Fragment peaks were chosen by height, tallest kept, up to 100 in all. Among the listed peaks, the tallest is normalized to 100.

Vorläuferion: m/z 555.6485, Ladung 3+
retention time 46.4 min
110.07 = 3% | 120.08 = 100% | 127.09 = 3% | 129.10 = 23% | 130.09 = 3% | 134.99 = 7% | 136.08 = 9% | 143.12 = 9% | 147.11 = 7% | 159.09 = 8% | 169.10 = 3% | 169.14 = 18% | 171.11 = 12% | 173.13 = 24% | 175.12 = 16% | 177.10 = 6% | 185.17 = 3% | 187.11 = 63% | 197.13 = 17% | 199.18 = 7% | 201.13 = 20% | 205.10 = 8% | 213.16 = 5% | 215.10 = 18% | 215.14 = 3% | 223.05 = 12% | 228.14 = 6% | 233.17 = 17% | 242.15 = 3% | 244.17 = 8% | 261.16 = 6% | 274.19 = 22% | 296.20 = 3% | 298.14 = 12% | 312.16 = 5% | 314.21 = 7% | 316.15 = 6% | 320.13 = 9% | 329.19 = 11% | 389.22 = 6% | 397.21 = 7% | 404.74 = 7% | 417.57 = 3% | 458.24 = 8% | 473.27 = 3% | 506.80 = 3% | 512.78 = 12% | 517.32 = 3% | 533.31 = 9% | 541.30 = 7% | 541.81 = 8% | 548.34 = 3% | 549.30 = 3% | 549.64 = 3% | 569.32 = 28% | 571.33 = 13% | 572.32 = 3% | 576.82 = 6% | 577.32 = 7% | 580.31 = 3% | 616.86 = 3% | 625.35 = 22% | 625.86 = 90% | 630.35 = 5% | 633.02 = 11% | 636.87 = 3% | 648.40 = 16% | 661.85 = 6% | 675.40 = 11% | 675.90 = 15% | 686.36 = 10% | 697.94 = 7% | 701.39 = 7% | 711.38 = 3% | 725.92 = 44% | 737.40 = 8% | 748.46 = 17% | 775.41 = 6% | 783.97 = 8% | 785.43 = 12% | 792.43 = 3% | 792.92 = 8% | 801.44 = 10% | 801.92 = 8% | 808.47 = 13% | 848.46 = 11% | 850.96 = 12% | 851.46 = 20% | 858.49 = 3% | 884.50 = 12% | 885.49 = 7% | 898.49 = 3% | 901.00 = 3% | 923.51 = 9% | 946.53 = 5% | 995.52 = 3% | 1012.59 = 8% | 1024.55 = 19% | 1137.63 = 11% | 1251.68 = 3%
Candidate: N(deam)VTVIITDFKEKTR
ID confidence: confident
Chemical formula: C74H125N19O24; Calculated mass: 1663.9145 Da; Source protein: RING1 and YY1-binding protein (RYBP, Q8N488); Residues: 165-178; Taxon: Homo sapiens; Order taken from the database: N1-V2, F9-K10, E11-T13
Assignments: {"120.08": "imm(F)", "173.13": "internal VT-CO", "175.12": "y1", "185.17": "internal VI-CO", "187.11": "a2", "197.13": "internal IT-H2O", "201.13": "internal VT", "213.16": "internal VI", "215.10": "b2", "215.14": "internal IT", "296.20": "internal TVI-H2O", "298.14": "b3-H2O", "314.21": "internal TVI", "316.15": "b3", "397.21": "b4-H2O", "404.74": "y6²⁺", "512.78": "y8²⁺", "533.31": "y4", "549.64": "prec-H2O³⁺", "569.32": "y9²⁺", "616.86": "y10-H2O²⁺", "625.86": "y10²⁺", "675.40": "y11²⁺", "675.90": "y11²⁺ M+1", "725.92": "y12²⁺", "737.40": "b13-NH3²⁺", "808.47": "y6", "923.51": "y7", "1024.55": "y8", "1137.63": "y9"}

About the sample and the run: Taxonomy: Homo sapiens. The spectra were recorded with HCD fragmentation.